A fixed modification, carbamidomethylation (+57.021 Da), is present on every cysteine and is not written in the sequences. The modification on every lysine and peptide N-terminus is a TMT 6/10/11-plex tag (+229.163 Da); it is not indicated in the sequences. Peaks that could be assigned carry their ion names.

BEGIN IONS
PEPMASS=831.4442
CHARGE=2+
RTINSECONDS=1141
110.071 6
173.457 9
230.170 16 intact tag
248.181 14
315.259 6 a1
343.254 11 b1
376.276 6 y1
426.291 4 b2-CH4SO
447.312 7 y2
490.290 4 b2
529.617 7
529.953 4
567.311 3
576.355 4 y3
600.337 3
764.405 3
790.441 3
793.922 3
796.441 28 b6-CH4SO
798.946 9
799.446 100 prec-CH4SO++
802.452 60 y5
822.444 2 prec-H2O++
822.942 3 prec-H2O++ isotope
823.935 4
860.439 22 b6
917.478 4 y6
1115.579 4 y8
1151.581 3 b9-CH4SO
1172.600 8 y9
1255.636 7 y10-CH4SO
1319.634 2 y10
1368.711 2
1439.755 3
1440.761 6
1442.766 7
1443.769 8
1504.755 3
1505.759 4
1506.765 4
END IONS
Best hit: LM[+15.9949]GPTDPEEAK
ID confidence: 0.99
Lower-ranked matches: none found
Modified residues: oxidation on M2
Matched intensity: 74%
Bonds covered: 8 of 10
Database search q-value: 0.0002
From protein: Thioredoxin domain-containing protein 3 (NME8, Q8N427)
Location: 535-545
Species: Homo sapiens
Neutral mass: 1660.874 Da
Order not shown by the fragments: P4-T5, P7-E8

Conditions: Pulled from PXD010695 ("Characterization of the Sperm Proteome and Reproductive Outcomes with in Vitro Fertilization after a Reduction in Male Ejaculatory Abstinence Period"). Organism of origin: Homo sapiens. Experimental condition: material: sperm from semen; clinical group: normal. enzyme=trypsin. Fragment spectra were generated by HCD and measured on Orbitrap Fusion.